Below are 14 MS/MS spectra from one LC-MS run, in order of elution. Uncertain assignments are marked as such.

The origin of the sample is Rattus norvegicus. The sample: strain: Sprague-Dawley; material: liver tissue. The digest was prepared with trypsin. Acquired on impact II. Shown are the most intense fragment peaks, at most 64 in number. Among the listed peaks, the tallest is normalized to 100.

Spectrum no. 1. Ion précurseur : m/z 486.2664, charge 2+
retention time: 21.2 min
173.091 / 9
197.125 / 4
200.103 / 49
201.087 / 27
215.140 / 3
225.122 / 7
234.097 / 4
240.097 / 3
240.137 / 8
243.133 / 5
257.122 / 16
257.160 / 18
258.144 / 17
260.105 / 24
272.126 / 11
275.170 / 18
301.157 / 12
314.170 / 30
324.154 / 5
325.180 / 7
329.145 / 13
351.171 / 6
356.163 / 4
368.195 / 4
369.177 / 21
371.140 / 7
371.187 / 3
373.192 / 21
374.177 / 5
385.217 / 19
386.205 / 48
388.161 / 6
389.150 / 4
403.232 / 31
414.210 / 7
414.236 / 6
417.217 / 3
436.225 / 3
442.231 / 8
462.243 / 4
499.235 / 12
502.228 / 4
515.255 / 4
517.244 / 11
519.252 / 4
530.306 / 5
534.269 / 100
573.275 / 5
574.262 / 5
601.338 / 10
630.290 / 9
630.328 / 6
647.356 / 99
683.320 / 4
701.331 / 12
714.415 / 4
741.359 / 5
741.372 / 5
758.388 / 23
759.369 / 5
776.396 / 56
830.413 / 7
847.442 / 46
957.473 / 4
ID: QEIALQNR (confidence 0.35)
Observed mass: 970.518 Da
Peak identities: b2-H2O at 240.10, b3 at 371.19, y3 at 417.22, b4 at 442.23, y4 at 530.31, y5 at 601.34, y6 at 714.42

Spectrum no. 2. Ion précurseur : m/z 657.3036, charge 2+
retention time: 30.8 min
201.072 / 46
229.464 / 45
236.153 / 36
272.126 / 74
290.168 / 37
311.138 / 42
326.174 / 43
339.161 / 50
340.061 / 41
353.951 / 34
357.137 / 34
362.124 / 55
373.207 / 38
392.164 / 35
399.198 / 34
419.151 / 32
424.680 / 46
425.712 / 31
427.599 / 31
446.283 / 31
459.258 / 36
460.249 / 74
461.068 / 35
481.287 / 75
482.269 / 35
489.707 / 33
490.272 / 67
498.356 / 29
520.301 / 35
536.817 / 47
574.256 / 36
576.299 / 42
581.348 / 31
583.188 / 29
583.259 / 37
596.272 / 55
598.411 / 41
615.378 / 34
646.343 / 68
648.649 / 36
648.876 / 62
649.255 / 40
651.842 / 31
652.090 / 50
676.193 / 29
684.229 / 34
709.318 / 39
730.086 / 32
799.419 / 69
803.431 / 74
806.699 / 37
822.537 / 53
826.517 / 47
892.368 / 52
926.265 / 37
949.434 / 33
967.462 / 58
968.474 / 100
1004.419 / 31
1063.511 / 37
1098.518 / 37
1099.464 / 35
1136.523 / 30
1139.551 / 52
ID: NTMSAYSVSPEK (confidence 0.75)
Observed mass: 1312.593 Da
Peak identities: y3 at 373.21, y4 at 460.25, y6 at 646.34, y9 at 967.46, y10 at 1098.52

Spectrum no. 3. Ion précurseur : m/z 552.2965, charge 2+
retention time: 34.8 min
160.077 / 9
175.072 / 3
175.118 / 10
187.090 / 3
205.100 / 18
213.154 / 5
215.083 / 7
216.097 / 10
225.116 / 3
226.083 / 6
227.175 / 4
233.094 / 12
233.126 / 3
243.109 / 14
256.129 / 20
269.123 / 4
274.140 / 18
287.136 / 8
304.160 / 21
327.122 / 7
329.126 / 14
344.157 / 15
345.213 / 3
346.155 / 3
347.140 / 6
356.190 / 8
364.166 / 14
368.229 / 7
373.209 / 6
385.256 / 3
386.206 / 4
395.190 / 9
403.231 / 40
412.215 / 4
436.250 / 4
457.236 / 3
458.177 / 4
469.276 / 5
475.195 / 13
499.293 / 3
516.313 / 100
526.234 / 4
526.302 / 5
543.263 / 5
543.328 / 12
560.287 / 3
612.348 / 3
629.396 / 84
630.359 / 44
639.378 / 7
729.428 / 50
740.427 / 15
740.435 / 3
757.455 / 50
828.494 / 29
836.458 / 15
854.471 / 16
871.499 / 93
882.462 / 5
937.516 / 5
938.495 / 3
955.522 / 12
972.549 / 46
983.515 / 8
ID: MTNQILVER (confidence 0.99)
Elemental formula: C46H82N14O15S; Calculated mass: 1102.5805 Da; From protein: Carbamoyl-phosphate synthase [ammonia], mitochondrial (Cps1, P07756); Protein's organism: Rattus norvegicus; Observed mass: 1102.578 Da; Residues whose order the peaks leave open: none
Peak identities: y1 at 175.12, a2 at 205.10, b2-H2O at 215.08, int TN at 216.10, int IL at 227.18, b2 at 233.09, int NQ at 243.11, y2-NH3 at 287.14, y2 at 304.16, b3-H2O at 329.13, int TNQ at 344.16, b3 at 347.14, int NQI at 356.19, y3-NH3 at 386.21, y3 at 403.23, y7++ at 436.25, int TNQI at 457.24, b4-NH3 at 458.18, int NQIL at 469.28, b4 at 475.20, y4-NH3 at 499.29, y4 at 516.31, y5 at 629.40, y6-NH3 at 740.43, y6 at 757.46, y7-NH3 at 854.47, y7 at 871.50, y8-NH3 at 955.52, y8 at 972.55

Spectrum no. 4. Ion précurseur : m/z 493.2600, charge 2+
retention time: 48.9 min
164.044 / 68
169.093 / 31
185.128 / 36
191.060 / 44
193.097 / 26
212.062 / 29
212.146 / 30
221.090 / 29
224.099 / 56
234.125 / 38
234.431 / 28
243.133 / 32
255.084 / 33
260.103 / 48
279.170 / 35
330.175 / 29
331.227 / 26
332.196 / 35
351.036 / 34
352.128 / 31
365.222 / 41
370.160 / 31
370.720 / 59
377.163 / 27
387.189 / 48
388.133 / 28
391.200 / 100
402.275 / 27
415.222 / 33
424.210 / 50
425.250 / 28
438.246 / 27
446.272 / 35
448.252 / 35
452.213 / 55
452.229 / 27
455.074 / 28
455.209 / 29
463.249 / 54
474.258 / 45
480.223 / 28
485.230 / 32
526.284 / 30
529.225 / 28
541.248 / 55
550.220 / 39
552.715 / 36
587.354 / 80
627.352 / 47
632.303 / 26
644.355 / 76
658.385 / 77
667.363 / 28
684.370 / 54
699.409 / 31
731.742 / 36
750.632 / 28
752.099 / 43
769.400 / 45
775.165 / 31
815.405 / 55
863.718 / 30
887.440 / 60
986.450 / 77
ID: VAMGYVAFK (confidence 0.75)
Observed mass: 984.505 Da
Peak identities: y3 at 365.22, y5 at 627.35, y6 at 684.37, y7 at 815.41

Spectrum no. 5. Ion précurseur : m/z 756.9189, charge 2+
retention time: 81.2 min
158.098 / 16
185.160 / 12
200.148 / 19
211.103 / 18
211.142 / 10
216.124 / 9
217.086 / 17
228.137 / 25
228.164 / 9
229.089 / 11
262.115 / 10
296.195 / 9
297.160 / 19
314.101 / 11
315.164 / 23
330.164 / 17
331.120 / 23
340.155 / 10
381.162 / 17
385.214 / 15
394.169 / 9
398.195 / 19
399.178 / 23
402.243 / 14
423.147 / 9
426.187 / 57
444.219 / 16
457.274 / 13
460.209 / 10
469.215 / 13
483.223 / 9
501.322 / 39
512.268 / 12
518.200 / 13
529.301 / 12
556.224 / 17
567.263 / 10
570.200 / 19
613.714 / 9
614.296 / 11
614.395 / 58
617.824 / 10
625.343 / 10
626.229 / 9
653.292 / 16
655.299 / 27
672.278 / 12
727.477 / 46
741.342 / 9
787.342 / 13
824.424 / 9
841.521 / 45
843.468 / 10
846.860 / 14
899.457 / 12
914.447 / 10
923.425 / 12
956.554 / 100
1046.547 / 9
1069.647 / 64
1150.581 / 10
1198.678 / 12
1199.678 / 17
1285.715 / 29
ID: LNSEIDNILVNLR (confidence 0.99)
Elemental formula: C65H113N19O22; Calculated mass: 1511.8308 Da; From protein: Trifunctional enzyme subunit alpha, mitochondrial (Hadha, Q64428); Protein's organism: Rattus norvegicus; Observed mass: 1511.823 Da; Residues whose order the peaks leave open: L1-N2, N11-R13
Peak identities: b2 at 228.14, b3-H2O at 297.16, b3 at 315.16, int SEI at 330.16, y3-NH3 at 385.21, y3 at 402.24, y4 at 501.32, y5 at 614.40, b6-NH3 at 655.30, y6 at 727.48, y7 at 841.52, b8 at 899.46, y8 at 956.55, y9 at 1069.65, y10 at 1198.68, y10 13C at 1199.68, y11 at 1285.72

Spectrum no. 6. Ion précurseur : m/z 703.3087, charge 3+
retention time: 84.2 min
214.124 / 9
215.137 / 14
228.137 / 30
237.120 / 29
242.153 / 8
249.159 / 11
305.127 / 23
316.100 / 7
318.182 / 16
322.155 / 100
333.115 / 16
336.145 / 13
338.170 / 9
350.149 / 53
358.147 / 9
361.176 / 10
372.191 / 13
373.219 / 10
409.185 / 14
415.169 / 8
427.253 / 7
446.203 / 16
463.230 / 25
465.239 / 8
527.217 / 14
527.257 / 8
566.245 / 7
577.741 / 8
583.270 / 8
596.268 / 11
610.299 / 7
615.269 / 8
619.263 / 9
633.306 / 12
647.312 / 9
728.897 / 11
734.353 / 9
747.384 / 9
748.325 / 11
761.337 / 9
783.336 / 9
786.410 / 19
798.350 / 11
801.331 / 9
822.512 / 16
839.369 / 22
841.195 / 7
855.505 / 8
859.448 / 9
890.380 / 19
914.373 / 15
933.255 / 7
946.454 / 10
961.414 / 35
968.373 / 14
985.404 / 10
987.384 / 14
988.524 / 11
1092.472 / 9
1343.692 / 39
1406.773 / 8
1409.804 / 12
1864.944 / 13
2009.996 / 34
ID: INYYDMNAANVGWNGSTFA (confidence 0.90)
Elemental formula: C94H130N24O30S; Calculated mass: 2106.9105 Da; Observed mass: 2106.904 Da; Residues whose order the peaks leave open: I1-N2, Y3-N7, A9-V11, G12-W13, N14-S16, F18-A19
Peak identities: b2 at 228.14, y2 at 237.12, y3 at 338.17, y6 at 596.27, y8 at 839.37, b7 at 914.37, b8-NH3 at 968.37, b8 at 985.40

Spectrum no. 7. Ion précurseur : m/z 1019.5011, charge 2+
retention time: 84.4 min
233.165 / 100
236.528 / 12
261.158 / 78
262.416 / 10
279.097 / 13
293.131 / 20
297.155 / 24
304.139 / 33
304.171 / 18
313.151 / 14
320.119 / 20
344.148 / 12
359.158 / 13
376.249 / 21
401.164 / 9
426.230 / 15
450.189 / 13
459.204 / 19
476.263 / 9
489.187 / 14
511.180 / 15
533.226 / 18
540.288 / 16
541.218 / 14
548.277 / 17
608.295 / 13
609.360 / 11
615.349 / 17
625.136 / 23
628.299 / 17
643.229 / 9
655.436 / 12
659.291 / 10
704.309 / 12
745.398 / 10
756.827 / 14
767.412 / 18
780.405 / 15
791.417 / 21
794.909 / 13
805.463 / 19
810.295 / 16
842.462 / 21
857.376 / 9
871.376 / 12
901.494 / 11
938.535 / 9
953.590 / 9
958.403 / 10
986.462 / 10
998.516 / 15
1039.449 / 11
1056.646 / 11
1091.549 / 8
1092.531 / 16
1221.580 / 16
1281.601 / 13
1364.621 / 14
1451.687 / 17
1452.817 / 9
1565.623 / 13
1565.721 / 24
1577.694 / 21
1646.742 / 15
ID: IFLVNSGSEANDLAMVMAR (confidence 0.75)
Observed mass: 2036.988 Da
Peak identities: a2 at 233.17, b2 at 261.16, y4 at 476.26, y7 at 791.42, y10 at 1091.55, y13 at 1364.62, y14 at 1451.69, y15 at 1565.72, y16-H2O at 1646.74

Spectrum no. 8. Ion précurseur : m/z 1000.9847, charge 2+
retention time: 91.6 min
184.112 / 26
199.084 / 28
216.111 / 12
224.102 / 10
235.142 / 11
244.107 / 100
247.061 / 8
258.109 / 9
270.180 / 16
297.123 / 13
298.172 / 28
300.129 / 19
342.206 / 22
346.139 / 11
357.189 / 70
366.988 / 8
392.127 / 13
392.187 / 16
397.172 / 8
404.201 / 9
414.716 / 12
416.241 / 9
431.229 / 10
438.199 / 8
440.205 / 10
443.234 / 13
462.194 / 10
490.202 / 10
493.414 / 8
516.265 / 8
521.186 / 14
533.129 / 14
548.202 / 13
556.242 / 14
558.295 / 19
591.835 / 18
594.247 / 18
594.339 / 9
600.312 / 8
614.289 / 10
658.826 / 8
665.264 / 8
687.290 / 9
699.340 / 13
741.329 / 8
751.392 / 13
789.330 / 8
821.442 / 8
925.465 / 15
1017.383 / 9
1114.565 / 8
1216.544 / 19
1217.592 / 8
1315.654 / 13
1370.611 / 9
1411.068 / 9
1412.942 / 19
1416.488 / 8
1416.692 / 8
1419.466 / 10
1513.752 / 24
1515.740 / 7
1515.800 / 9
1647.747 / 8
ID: GWIMPTVYQGMYNAITR (confidence 0.80)
Observed mass: 1999.955 Da
Peak identities: a2 at 216.11, b2 at 244.11, b3 at 357.19, int IMPT at 443.23, y8 at 925.47, y11 at 1315.65, y12 at 1416.69, y13 at 1513.75

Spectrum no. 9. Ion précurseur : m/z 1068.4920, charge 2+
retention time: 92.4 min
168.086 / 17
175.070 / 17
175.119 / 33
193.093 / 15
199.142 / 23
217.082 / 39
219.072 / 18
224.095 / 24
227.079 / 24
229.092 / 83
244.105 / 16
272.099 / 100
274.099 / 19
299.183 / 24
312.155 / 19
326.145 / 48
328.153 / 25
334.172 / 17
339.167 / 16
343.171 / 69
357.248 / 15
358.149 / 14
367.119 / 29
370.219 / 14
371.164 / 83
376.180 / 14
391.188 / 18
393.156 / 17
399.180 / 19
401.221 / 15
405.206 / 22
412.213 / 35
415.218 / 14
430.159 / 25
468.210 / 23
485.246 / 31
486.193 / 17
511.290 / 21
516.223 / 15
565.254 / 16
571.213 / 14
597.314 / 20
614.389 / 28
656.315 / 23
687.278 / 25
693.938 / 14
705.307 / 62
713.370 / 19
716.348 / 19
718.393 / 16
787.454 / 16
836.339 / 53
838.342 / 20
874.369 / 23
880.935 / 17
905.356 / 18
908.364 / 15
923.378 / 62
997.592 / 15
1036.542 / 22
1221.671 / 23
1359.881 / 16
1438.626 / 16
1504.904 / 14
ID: [+43.0058]-GGNVLITDTWISMGQEDEK (confidence 0.40)
Observed mass: 2134.969 Da
Peak identities: a3 at 244.11, b3 at 272.10, a4 at 343.17, b4 at 371.16, y3 at 391.19, int TWI at 401.22, int GQED at 430.16, y6 at 705.31, y7 at 836.34, y8-H2O at 905.36, y8 at 923.38, y12 at 1438.63

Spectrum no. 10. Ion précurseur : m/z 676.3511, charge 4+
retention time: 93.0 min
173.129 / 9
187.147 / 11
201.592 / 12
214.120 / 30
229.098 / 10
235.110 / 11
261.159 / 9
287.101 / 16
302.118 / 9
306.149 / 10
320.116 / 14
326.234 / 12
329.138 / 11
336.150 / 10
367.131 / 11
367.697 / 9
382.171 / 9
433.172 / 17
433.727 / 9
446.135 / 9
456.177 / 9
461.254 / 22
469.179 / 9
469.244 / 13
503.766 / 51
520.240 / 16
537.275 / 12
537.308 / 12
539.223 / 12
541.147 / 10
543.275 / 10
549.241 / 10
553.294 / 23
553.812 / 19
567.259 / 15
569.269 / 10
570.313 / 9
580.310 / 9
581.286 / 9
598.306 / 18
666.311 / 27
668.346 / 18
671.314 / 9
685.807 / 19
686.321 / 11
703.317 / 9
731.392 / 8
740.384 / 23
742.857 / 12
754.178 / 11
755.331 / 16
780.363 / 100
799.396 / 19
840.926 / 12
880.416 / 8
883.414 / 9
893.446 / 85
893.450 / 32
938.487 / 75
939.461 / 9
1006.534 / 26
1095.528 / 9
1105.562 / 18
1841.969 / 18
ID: DHGGSIVNIIVLLNN[+0.9840]GFPTAAHSGAAR (confidence 0.80); or DHGGSIVNIIVLLN[+0.9840]NGFPTAAHSGAAR (confidence 0.15)
Positional isomers that this scan does not fully resolve.
From protein: Peroxisomal trans-2-enoyl-CoA reductase (Pecr, Q9WVK3); Protein's organism: Rattus norvegicus; Observed mass: 2701.375 Da
Peak identities (top candidate): int VN at 214.12, b4 at 367.13, b8-NH3++ at 382.17, y5 at 461.25, b10++ at 503.77, y11++ at 543.28, b6-H2O at 549.24, b11++ at 553.29, b6 at 567.26, y6-NH3 at 581.29, y6 at 598.31, b7 at 666.31, y14++ at 686.32, y8 at 740.38, y15++ at 742.86, b8 at 780.36, y16++ at 799.40, b9 at 893.45, y10 at 938.49, b10 at 1006.53

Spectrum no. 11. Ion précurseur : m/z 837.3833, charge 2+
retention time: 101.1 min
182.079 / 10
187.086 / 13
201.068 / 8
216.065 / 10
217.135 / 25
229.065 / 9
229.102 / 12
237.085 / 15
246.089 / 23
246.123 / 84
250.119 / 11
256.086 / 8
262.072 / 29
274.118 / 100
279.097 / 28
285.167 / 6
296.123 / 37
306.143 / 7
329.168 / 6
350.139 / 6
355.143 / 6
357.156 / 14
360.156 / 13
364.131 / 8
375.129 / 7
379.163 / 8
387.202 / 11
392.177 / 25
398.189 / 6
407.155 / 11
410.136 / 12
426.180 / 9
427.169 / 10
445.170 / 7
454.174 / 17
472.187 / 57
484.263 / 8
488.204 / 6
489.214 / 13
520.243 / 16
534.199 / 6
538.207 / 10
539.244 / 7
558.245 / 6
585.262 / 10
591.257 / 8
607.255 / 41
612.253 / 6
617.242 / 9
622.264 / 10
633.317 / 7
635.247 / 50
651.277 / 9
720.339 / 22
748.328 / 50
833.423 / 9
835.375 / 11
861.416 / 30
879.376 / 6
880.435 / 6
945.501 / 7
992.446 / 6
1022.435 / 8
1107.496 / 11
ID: SWLPMGADYIIMNY (confidence 0.75)
Observed mass: 1672.752 Da
Peak identities: y1 at 182.08, a2 at 246.12, b2 at 274.12, y2-NH3 at 279.10, y2 at 296.12, int PMGA at 357.16, int MGAD at 375.13, b3 at 387.20, int GADY at 407.16, y3-NH3 at 410.14, y3 at 427.17, int PMGAD at 472.19, b4 at 484.26, int PMGADY at 635.25

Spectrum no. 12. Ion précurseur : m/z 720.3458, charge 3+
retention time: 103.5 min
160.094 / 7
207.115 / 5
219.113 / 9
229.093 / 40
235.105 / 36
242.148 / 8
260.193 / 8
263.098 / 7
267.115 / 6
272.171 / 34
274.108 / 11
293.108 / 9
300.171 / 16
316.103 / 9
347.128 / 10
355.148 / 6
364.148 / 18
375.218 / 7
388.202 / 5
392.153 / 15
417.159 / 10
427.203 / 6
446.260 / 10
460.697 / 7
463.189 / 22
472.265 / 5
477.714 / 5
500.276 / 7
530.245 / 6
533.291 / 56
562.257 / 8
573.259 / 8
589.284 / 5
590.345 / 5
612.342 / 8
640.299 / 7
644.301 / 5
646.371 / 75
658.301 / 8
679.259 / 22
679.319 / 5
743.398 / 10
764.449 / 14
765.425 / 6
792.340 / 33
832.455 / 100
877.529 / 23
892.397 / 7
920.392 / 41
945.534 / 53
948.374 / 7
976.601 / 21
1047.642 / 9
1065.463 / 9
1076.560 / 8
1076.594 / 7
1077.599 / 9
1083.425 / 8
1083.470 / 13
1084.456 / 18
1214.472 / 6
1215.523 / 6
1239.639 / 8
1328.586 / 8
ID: N[+0.9840]FTGEEIQYMLWLSADLK (confidence 0.98)
Elemental formula: C99H147N21O31S; Calculated mass: 2158.0293 Da; From protein: Ornithine transcarbamylase, mitochondrial (Otc, P00481); Protein's organism: Rattus norvegicus; Observed mass: 2158.016 Da; Residues whose order the peaks leave open: N1-F2, G4-E6, L17-K18
Peak identities: a2 at 235.11, int IQ at 242.15, y2 at 260.19, b2 at 263.10, int LW at 300.17, b3-NH3 at 347.13, b3 at 364.15, y3 at 375.22, int TGEE at 417.16, y4 at 446.26, y5 at 533.29, y6 at 646.37, b6 at 679.26, b7 at 792.34, y7 at 832.46, a8 at 892.40, b8 at 920.39, y8 at 945.53, b9-H2O at 1065.46, y9 at 1076.59, y9 13C at 1077.60, b9 at 1083.47, y10 at 1239.64

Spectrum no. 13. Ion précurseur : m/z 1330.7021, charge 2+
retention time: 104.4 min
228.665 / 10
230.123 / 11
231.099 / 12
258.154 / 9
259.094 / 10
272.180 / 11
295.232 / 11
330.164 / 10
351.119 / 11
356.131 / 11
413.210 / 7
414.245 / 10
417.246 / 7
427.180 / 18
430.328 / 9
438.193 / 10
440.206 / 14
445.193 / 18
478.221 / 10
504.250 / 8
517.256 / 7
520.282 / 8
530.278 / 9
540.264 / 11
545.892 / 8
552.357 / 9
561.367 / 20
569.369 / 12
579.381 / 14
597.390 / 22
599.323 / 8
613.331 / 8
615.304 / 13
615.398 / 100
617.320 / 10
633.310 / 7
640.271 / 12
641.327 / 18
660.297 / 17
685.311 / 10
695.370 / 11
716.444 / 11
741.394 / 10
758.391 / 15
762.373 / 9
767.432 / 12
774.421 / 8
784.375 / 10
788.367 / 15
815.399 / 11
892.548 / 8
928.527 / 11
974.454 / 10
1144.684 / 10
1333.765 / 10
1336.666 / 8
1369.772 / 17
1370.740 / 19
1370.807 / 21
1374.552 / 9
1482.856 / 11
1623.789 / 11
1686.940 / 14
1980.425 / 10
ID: VEESLTEVSGFIPEVLNTFPALLR (confidence 0.90)
Elemental formula: C122H194N28O38; Calculated mass: 2659.4109 Da; From protein: Cytochrome P450 2D1 (Cyp2d1, P10633); Protein's organism: Rattus norvegicus; Observed mass: 2659.390 Da; Residues whose order the peaks leave open: V1-S4, L5-E7, V8-S9, G10-F11, P13-T18, P20-R24
Peak identities: a3 at 330.16, b4-H2O at 427.18, b4 at 445.19, b5-H2O at 540.26, y5-NH3 at 552.36, y5 at 569.37, y6 at 716.44, b7 at 788.37, y17-NH3++ at 928.53, b9 at 974.45, y12 at 1369.77, y13 at 1482.86, y15 at 1686.94

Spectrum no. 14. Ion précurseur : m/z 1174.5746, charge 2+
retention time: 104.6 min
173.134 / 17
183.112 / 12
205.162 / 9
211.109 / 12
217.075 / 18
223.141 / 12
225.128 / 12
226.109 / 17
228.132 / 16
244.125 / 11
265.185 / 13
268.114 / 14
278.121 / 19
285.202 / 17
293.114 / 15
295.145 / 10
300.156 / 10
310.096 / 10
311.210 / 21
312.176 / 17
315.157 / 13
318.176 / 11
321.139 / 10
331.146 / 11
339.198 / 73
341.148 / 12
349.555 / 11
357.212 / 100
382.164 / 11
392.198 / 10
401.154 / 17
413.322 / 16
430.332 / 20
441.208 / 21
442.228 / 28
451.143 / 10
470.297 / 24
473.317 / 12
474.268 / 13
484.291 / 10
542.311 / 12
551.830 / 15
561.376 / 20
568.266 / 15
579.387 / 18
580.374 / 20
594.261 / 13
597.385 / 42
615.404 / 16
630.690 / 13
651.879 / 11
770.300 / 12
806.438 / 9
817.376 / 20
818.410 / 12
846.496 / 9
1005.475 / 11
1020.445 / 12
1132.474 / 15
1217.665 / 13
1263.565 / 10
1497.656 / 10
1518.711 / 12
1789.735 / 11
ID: [+43.0058]-ISLLLDPGSFLESDMFVEHR (confidence 0.35)
Observed mass: 2347.135 Da
Peak identities: b2 at 244.13, y2 at 312.18, b3-H2O at 339.20, b3 at 357.21, b4 at 470.30, y14-NH3++ at 817.38, y6 at 818.41, y8 at 1020.45, y9-NH3 at 1132.47